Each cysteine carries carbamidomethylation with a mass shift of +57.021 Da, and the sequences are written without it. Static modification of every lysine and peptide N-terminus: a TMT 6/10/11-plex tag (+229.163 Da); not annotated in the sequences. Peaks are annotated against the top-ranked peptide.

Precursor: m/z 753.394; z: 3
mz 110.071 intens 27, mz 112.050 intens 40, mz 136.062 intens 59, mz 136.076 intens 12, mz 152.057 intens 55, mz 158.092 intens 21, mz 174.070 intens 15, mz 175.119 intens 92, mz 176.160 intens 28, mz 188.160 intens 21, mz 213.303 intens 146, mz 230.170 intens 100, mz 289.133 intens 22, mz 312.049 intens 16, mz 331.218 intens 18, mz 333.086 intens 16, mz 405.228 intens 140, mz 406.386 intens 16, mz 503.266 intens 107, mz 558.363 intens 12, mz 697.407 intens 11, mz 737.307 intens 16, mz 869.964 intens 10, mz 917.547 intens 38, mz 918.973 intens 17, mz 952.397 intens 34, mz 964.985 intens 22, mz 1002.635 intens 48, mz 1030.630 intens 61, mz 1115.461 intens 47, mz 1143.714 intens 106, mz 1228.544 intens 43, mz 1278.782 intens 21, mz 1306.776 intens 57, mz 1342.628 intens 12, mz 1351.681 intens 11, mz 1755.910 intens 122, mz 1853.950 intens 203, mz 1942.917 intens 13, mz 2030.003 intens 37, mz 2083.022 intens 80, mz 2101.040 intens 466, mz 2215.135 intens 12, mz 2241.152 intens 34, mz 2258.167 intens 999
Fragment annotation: Y immonium 136.08, y1-NH3 158.09, y1 175.12, cleaved tag 230.17, y2-NH3 289.13, b1 331.22, CGD internal 333.09, y3 405.23, b3 503.27, b9(2+) 697.41, y6 737.31, b12(2+) 869.96, b5 917.55, b13-NH3(2+) 918.97, y8 952.40, a6 1002.64, b6 1030.63, y9 1115.46, b7 1143.71, y10 1228.54, a8 1278.78, b8 1306.78, y13 1755.91, b13 1853.95, parent 2258.17
Possible sequences:
  TGDGKILYSQCGDVMR - 99%
Monoisotopic mass: 2257.1601 Da
Share of listed intensity explained: 68%
Backbone bonds with an ion: 11 of 15
Neutral mass: 2257.160 Da
Order not fixed by the main ion series: G2-D3, G4-K5, C11-G12, V14-M15

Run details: Source organism: Homo sapiens. Sample details: material: esophageal biopsy; multiplexed: Barrett's esophagus, paired adjacent normal and non-Barrett's control biopsies. The sample was digested using trypsin. The instrument used was Q Exactive HF-X. Charge deconvolution was applied to those fragments whose charge was readable.